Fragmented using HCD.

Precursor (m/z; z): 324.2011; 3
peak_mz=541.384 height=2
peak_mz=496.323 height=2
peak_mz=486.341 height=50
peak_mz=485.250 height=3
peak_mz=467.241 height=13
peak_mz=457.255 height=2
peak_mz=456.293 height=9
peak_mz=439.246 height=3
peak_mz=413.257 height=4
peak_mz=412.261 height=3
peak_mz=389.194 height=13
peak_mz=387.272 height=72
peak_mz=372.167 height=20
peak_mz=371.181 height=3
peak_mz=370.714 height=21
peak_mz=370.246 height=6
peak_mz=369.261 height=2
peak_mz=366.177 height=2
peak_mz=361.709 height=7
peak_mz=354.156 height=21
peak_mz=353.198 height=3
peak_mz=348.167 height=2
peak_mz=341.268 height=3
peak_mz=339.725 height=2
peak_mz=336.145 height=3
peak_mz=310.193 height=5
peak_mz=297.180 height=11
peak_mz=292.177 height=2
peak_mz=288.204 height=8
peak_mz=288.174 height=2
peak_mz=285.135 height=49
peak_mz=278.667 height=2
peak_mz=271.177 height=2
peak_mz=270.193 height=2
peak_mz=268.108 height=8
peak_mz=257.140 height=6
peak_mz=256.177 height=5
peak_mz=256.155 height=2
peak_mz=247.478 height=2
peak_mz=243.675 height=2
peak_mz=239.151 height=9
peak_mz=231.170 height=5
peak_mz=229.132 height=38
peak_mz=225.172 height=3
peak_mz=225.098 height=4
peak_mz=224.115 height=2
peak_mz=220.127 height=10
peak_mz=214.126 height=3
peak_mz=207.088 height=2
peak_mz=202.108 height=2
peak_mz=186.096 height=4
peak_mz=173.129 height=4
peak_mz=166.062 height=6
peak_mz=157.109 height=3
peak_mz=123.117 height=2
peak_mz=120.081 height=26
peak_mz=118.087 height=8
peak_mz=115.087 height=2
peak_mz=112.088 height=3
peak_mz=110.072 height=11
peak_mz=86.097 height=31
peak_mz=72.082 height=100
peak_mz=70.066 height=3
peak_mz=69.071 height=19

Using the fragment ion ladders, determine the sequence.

A precursor at m/z 324.2011 with charge 3+ means a neutral mass of 969.581 Da.

Beginning at water plus a proton (19.018), read the y ions from the C-terminus:
y1 118.087: +99.069 = V
y2 231.170: +113.083 = L/I
y3 387.272: +156.102 = R
y4 486.341: +99.069 = V
Delta mass, final y ion to intact peptide (MH+): 484.25 = an unresolved gap

For the b series, read from the N-terminus and start from a proton (1.007):
b2 285.135: +284.128 = a gap, perhaps F + H
b3 372.167: +87.032 = S
b4 485.250: +113.083 = L/I

Partial sequence: [284.128]SLVRLV. L = Leu or Ile.

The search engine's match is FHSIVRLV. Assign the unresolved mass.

284.128 Da is FH, whose residues add up to 284.127.
The whole peptide comes to 969.576 Da, against 969.581 measured.

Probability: 0.99
Assigned peaks:
72.08,immonium V
387.27,y3
486.34,y4
285.14,b2
86.10,immonium L/I
120.08,immonium F
370.71,b6++
354.16,b3-H2O
372.17,b3
467.24,b4-H2O
110.07,immonium H
456.29,internal-SIVR
118.09,y1
361.71,b6-H2O++
370.25,y3-NH3
257.14,a2
256.18,internal-VR
231.17,y2
225.10,internal-HS
485.25,b4
112.09,immonium R-NH3
412.26,y7++
243.68,y4++
369.26,y3-H2O
457.26,a4
270.19,internal-RL
207.09,internal-HS-H2O